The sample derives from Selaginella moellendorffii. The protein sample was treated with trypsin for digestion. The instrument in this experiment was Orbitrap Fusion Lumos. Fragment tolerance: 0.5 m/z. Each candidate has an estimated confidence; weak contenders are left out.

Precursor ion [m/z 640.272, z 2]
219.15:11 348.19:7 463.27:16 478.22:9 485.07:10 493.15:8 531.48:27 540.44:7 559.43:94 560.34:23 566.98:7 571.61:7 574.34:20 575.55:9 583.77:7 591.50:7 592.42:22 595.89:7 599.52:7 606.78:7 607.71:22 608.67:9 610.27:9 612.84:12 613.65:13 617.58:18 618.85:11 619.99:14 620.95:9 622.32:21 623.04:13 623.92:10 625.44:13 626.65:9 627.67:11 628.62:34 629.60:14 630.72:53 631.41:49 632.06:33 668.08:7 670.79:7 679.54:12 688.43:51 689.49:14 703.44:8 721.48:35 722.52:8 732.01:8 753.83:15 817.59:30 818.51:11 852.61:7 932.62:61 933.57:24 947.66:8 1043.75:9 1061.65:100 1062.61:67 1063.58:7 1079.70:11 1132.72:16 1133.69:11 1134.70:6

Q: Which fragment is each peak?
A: {"b4": 463.27, "y9(2+)": 531.48, "y5": 559.43, "y5 13C": 560.34, "y10(2+)": 566.98, "b5-H2O": 574.34, "b5": 592.42, "prec-H2O(2+)": 631.41, "y6": 688.43, "y6 13C": 689.49, "b6-H2O": 703.44, "b6": 721.48, "b6 13C": 722.52, "y7": 817.59, "y8": 932.62, "y8 13C": 933.57, "b8": 947.66, "y9": 1061.65, "y10": 1132.72}

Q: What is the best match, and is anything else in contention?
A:
- FAEDEEPEDAK, 99%

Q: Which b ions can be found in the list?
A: b4, b5, b6 and b8.